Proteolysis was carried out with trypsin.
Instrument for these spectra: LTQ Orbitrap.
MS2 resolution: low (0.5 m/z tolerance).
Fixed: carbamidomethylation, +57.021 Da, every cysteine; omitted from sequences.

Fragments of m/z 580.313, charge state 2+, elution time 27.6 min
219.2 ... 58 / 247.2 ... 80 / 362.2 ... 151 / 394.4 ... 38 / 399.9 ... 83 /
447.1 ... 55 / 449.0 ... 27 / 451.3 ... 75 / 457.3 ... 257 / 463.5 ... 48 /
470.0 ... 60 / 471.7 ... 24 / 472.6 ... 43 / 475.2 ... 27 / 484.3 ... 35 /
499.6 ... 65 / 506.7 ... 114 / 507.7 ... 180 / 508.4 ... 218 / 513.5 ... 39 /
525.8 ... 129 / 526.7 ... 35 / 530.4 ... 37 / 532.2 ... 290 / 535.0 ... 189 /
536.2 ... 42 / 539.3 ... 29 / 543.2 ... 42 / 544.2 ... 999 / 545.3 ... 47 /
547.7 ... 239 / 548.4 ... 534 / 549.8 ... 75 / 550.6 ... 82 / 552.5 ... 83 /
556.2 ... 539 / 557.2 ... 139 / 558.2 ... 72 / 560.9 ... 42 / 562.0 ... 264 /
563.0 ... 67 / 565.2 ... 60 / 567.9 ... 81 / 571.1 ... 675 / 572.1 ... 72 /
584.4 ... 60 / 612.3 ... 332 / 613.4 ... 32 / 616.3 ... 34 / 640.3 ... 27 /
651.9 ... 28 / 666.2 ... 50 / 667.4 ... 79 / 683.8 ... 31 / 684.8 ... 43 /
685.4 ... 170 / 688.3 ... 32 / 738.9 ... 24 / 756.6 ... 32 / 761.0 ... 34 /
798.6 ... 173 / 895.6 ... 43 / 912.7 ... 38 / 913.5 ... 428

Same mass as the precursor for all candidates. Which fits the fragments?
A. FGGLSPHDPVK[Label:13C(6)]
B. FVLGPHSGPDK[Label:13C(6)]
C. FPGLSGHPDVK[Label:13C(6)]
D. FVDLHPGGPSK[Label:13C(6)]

Option D. Matched fragment ions of the b and y series: 1 for A, 5 for B, 1 for C and 13 for D.

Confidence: high
What each peak is: 219.2 a2+; 247.2 b2+; 362.2 b3+; 394.4 y4+; 399.9 y8++; 451.3 y5+; 457.3 b4-H2O+; 475.2 b4+; 530.4 y6-H2O+; 548.4 y6+; 571.1 parent-H2O++; 584.4 a5+; 612.3 b5+; 613.4 b5+ iso1; 667.4 y7-H2O+; 685.4 y7+; 798.6 y8+; 895.6 y9-H2O+; 913.5 y9+